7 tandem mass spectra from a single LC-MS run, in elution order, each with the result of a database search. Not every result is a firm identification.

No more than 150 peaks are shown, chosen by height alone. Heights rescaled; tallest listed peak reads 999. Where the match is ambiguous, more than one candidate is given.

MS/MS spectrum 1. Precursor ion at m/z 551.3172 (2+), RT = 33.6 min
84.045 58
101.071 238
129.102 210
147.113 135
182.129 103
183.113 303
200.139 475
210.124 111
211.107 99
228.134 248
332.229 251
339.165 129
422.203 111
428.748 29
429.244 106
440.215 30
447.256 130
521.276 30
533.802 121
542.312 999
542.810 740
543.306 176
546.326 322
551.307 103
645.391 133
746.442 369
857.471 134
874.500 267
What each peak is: y1 = 147.113 | y3 = 332.229 | y4 = 447.256 | y5 = 546.326 | y6 = 645.391 | y7 = 746.442 | y8 = 874.500 | b2 = 228.134 | y1-H2O = 129.102 | y4-H2O = 429.244 | y8-NH3 = 857.471 | y8-H2O^2+ = 428.748 | b2-H2O = 210.124 | b2-NH3 = 211.107 | b3-NH3 = 339.165 | b4-NH3 = 440.215 | a1 = 101.071 | a2 = 200.139 | parent-H2O^2+ = 542.312 | immonium Q-NH3 = 84.045 | parent-H2O^2+ iso1 = 542.810 | parent-H2O^2+ iso2 = 543.306
Candidates:
1. QVQTVVDGKK, 99%
Calculated monoisotopic mass: 1100.6190 Da; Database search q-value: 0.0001; Protein: Ubiquinol--cytochrome c reductase, cytochrome c1 (petC, Q88N93); Protein positions: 166-175; Stretches of unproven order: Q1-V2, G8-K9

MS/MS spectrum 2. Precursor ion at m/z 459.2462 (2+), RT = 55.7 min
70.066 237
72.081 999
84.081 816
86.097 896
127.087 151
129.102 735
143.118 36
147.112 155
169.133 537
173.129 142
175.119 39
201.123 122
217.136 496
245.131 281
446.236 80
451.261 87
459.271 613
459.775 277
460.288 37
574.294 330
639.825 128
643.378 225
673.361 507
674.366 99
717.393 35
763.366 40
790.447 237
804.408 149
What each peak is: y1 = 175.119 | y4 = 446.236 | y5 = 574.294 | y6 = 673.361 | y7 = 804.408 | b2 = 245.131 | a2 = 217.136 | immonium V = 72.081 | immonium L/I = 86.097 | y6 iso1 = 674.366
Candidates:
1. LMVQEAAR, 99%
Calculated monoisotopic mass: 916.4800 Da; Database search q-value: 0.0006; Protein: NADPH-dependent FMN reductase ArsH (PP_1927, Q88LK4); Protein positions: 52-59; Stretches of unproven order: E5-A7

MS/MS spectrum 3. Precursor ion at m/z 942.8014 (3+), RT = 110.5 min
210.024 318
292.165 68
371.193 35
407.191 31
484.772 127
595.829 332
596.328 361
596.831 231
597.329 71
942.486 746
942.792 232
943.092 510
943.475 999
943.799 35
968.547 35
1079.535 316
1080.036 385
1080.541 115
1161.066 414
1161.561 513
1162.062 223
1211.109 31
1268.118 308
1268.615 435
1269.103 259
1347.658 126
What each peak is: y7 = 968.547 | y7^2+ = 484.772 | y19^2+ = 1079.535 | y20^2+ = 1161.066 | y22^2+ = 1268.118 | b2 = 292.165 | b3 = 407.191 | parent^3+ = 942.792 | y19^2+ iso1 = 1080.036 | y19^2+ iso2 = 1080.541 | y20^2+ iso1 = 1161.561 | y20^2+ iso2 = 1162.062 | y22^2+ iso1 = 1268.615
Candidates:
1. YKDVYGGEVTTYAAQPDPERKPWR, 60%

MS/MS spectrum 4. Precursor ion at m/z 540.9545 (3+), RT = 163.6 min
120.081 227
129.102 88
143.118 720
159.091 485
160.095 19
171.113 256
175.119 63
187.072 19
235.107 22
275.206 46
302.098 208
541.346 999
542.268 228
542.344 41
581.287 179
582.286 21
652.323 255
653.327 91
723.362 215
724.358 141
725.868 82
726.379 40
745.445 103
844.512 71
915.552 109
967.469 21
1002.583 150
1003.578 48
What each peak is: y2 = 275.206 | y6 = 745.445 | y7 = 844.512 | y8 = 915.552 | y9 = 1002.583 | y13^2+ = 725.868 | b2 = 171.113 | y1-H2O = 129.102 | a2 = 143.118 | int(AD) = 187.072 | int(FS) = 235.107 | int(ADD) = 302.098 | immonium F = 120.081 | y9 iso1 = 1003.578
Candidates:
1. AVADDFSAVDEIIKK, 90%
Calculated monoisotopic mass: 1619.8407 Da; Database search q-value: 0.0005; Protein: Octaprenyl diphosphate synthase (ispB, Q88Q11); Protein positions: 9-23; Stretches of unproven order: A1-V2, A3-F6, D10-I13

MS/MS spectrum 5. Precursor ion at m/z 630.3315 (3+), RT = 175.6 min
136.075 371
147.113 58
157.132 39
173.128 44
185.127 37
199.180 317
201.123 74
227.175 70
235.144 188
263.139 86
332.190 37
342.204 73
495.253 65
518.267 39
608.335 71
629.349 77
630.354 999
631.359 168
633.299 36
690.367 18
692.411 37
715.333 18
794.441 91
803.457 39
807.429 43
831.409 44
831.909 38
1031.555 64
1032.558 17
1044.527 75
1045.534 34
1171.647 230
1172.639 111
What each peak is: y1 = 147.113 | y3 = 332.190 | y4 = 495.253 | y5 = 608.335 | y7 = 794.441 | y9 = 1044.527 | b5 = 633.299 | b6-NH3 = 715.333 | immonium Y = 136.075 | y9 iso1 = 1045.534
Candidates:
1. QYVQNVLSYSVIYGQK, 90%
Calculated monoisotopic mass: 1887.9731 Da; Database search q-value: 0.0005; Protein: Soluble lytic transglycosylase (PP_2130, Q88L07); Protein positions: 624-639; Stretches of unproven order: Q1-N5, V6-L7, S8-Y9, S10-V11, G14-Q15

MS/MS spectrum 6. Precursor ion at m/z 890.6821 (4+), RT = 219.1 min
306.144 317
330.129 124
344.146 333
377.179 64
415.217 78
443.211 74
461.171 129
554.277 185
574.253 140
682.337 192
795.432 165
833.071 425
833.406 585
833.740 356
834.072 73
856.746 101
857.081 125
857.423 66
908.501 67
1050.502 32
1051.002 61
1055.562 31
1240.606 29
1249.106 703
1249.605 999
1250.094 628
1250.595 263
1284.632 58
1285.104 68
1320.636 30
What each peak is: y5 = 554.277 | y6 = 682.337 | y7 = 795.432 | y8 = 908.501 | y9 = 1055.562 | y18^2+ = 1050.502 | y23^2+ = 1249.106 | y23^3+ = 833.071 | y24^2+ = 1284.632 | y24^3+ = 856.746 | b3 = 344.146 | b4 = 443.211 | b5 = 574.253 | y23-NH3^2+ = 1240.606 | a4 = 415.217 | int(SFA) = 306.144 | int(DDV) = 330.129 | int(SFAA) = 377.179 | int(DDVM) = 461.171 | y23^3+ iso1 = 833.406 | y23^3+ iso2 = 833.740 | y23^3+ iso3 = 834.072 | y24^3+ iso1 = 857.081 | y24^3+ iso2 = 857.423 | y18^2+ iso1 = 1051.002 | y23^2+ iso1 = 1249.605
Candidates:
1. IDDVMISFAAPGGSVGPHFDNYDVFLLQGHGQR, 90%
Calculated monoisotopic mass: 3558.6990 Da; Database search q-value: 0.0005; Protein: JmjC domain-containing protein (PP_4017, Q88FR6); Protein positions: 119-151; Stretches of unproven order: I1-D3, I6-A9, P11-V15, G16-V24, G29-R33

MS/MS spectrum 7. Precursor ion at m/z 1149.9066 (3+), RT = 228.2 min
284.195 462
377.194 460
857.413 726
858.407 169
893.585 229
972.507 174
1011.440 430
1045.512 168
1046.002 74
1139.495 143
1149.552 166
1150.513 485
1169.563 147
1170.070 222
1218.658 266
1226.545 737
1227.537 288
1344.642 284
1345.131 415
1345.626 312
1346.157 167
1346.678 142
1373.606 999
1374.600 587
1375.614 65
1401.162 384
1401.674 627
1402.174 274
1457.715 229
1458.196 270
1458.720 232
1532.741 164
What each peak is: y3 = 377.194 | y8 = 1011.440 | y9 = 1139.495 | y10 = 1226.545 | y11 = 1373.606 | y23^2+ = 1344.642 | y24^2+ = 1401.162 | y25^2+ = 1457.715 | b11 = 1218.658 | b18-H2O^2+ = 972.507 | y11 iso1 = 1374.600 | y11 iso2 = 1375.614 | y24^2+ iso1 = 1401.674 | y24^2+ iso2 = 1402.174
Candidates:
1. YGVTLLLSSQRPSEISETIFSQC(cam)NNFVAMR, 90%
Calculated monoisotopic mass: 3446.6963 Da; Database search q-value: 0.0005; Protein: Helicase HerA central domain-containing protein (PP_4448, Q88EL4); Protein positions: 474-503; Stretches of unproven order: Y1-L5, S8-R11, P12-I19, C23-V27, A28-R30

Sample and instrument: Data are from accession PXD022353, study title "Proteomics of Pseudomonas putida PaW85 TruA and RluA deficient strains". Source organism: Pseudomonas putida KT2440. The sample: strain: PaW85 (KT2440 isogenic); material: whole cells; genotype: wild type; medium: M9 glucose + casamino acids; time: mid-log phase. Digested with trypsin. Acquisition instrument: LTQ Orbitrap XL.